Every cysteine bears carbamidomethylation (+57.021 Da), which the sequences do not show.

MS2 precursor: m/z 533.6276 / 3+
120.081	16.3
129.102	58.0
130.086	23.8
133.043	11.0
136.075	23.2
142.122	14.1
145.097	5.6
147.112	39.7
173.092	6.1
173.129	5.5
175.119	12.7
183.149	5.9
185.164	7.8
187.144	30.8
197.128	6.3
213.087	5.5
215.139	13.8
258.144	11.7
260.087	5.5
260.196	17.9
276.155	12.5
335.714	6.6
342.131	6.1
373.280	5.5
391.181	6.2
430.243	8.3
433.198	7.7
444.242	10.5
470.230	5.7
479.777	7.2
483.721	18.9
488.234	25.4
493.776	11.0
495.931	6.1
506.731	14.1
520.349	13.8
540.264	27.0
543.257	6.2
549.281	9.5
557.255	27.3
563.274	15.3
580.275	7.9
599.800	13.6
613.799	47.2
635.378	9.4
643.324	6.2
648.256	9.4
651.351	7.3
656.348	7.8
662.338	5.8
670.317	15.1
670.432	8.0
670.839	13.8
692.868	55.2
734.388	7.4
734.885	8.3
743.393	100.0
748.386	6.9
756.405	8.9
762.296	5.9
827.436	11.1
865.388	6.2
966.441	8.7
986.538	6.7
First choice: ITANRAEAHDFLLK
Confidence in the match: high, 99%
Also possible: none
Mods: none; Elemental formula: C71H115N21O21; Theoretical neutral mass: 1597.8576 Da; Precursor mass error: +2.1 ppm; Intensity explained: 55%; Cleavages seen: 9 of 13; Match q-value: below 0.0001; Taxon: Nasonia vitripennis; Neutral mass: 1597.861 Da; Residues the ladder does not order: A3-E7
Peak labels: 120.081 immonium F, 129.102 y1-H2O, 130.086 y1-NH3, 145.097 internal-TA-CO, 147.112 y1, 173.092 internal-TA, 187.144 y3^2+, 197.128 b2-H2O, 215.139 b2, 260.196 y2, 373.280 y3, 495.931 y13^3+, 520.349 y4, 540.264 b10^2+, 613.799 b11^2+, 635.378 y5, 692.868 y12^2+, 734.388 y13-H2O^2+, 734.885 y13-NH3^2+, 743.393 y13^2+, 756.405 b7, 827.436 b8

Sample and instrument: The sample was prepared from Nasonia vitripennis. Proteins were subjected to digestion with trypsin. MS/MS acquired on Q Exactive HF.